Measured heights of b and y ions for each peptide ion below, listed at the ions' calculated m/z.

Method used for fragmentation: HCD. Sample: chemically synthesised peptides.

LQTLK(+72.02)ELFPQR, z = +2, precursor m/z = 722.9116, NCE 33
"175.119","28" [y1]
"242.150","39" [b2]
"303.178","3" [y2]
"343.198","26" [b3]
"400.230","67" [y3]
"456.282","3" [b4]
"495.274","3" [y7++]
"547.299","43" [y4]
"660.383","30" [y5]
"785.440","2" [b6]
"789.425","57" [y6]
"989.541","75" [y7]
"1102.625","38" [y8]
"1203.673","100" [y9]

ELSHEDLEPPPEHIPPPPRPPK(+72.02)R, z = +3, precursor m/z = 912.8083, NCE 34
"175.119","16" [y1]
"243.134","5" [b2]
"460.277","9" [y7++]
"467.225","14" [b4]
"508.804","9" [y8++]
"557.330","71" [y9++]
"569.341","9" [y4]
"596.267","9" [b5]
"682.401","5" [y11++]
"711.294","17" [b6]
"755.844","4" [b13++]
"795.449","3" [y13++]
"824.378","12" [b7]
"843.976","15" [y14++]
"892.502","100" [y15++]
"953.421","34" [b8]
"957.023","8" [y16++]
"1013.565","11" [y17++]
"1016.600","4" [y8]
"1071.079","15" [y18++]
"1113.653","44" [y9]
"1135.600","7" [y19++]
"1373.622","5" [b12]
"1623.765","4" [b14]

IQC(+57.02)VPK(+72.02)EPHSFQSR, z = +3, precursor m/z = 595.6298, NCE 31
"175.119","4" [y1]
"242.150","35" [b2]
"262.151","3" [y2]
"381.188","2" [y6++]
"390.210","4" [y3]
"429.714","5" [y7++]
"494.236","1" [y8++]
"537.278","5" [y4]
"594.294","6" [y9++]
"624.310","9" [y5]
"642.820","100" [y10++]
"692.354","10" [y11++]
"761.369","2" [y6]
"798.418","1" [b6]
"858.422","39" [y7]
"927.460","1" [b7]
"987.464","14" [y8]
"1187.580","2" [y9]
"1284.633","23" [y10]
"1383.702","1" [y11]

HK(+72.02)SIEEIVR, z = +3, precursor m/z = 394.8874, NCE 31
"169.595","1" [b2++]
"175.119","55" [y1]
"194.139","4" [y3++]
"269.653","1" [b4++]
"274.187","55" [y2]
"334.174","3" [b5++]
"338.182","63" [b2]
"387.271","63" [y3]
"398.695","1" [b6++]
"425.214","37" [b3]
"516.314","100" [y4]
"538.298","31" [b4]
"645.357","36" [y5]
"667.341","25" [b5]
"758.441","1" [y6]
"796.384","16" [b6]
"909.468","1" [b7]